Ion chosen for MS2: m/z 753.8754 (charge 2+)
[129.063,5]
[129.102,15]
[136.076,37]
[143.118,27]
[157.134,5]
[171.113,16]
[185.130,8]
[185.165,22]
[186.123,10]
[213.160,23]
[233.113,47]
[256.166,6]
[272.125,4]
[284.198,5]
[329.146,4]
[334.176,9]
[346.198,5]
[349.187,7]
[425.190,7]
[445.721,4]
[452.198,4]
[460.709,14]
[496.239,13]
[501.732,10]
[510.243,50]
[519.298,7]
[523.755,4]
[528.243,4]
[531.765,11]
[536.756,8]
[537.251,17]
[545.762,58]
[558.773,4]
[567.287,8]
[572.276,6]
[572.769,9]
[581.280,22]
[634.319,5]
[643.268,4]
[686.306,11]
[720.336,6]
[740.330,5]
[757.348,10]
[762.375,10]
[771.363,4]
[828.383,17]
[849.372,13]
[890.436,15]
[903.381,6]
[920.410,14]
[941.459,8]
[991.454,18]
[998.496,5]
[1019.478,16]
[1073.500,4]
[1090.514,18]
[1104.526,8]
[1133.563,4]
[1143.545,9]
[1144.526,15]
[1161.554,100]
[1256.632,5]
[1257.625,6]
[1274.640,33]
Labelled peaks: 233.113 -> y2, 346.198 -> y3, 171.113 -> b2, 334.176 -> b3, 634.319 -> b6, 762.375 -> b7, 890.436 -> b8, 445.721 -> b8 2+, 1019.478 -> b9, 510.243 -> b9 2+, 1090.514 -> b10, 545.762 -> b10 2+, 1161.554 -> b11, 581.280 -> b11 2+, 1274.640 -> b12, 501.732 -> b9-NH3 2+, 536.756 -> b10-H2O 2+, 537.251 -> b10-NH3 2+, 1143.545 -> b11-H2O, 1144.526 -> b11-NH3, 572.276 -> b11-H2O 2+, 572.769 -> b11-NH3 2+, 1256.632 -> b12-H2O, 143.118 -> a2, 1133.563 -> a11, 157.134 -> AL-CO internal, 185.130 -> AL internal, 185.165 -> LV-CO internal, 186.123 -> GK internal, 213.160 -> LV internal, 256.166 -> AAL internal, 272.125 -> EAA internal, 284.198 -> ALV internal, 329.146 -> QEA internal, 349.187 -> YGK internal, 136.076 -> immonium Y, 1257.625 -> b12-H2O isotope
Ranking: {"GLYGKDQQEAALVD": "confident"}
Modifications: none | Formula: C65H103N17O24 | Precursor mass error: +0.0 ppm | Cleavages seen: 9 of 13 | From protein: Glutathione S-transferase P (GSTP1, P09211)

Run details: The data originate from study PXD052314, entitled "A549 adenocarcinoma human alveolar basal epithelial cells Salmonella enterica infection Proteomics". Organisms in this study: Escherichia coli and Homo sapiens. Sample conditions: strain: A549; material: cells. The peptides were analyzed without enzymatic digestion. Instrument used: Orbitrap Exploris 480. Fragmentation used: HCD.